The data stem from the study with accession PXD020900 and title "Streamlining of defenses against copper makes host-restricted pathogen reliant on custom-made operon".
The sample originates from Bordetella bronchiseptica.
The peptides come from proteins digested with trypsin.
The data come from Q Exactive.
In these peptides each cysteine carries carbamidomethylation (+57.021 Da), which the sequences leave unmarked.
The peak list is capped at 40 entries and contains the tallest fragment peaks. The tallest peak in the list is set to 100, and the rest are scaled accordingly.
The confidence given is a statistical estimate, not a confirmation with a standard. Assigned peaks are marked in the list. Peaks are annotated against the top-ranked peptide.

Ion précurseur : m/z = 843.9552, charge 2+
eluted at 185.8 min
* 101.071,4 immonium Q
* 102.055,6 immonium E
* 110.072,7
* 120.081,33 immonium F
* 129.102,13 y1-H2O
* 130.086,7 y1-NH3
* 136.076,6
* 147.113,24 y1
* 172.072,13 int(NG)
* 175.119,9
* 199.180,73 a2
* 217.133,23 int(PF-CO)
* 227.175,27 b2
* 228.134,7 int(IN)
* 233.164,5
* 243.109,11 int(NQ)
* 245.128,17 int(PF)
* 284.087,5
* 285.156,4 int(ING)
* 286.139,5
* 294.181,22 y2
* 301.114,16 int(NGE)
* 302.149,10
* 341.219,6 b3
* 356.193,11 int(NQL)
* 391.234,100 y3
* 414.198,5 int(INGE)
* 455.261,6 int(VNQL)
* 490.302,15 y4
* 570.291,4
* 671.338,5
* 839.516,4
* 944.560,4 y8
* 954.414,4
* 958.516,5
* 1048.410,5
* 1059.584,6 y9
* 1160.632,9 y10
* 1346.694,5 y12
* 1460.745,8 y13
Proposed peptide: IINGETDVNQLVPFK (prob. 99%)
Precursor error: -1.8 ppm
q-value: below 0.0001
Protein's organism: Bordetella bronchiseptica
Measured neutral mass: 1685.896 Da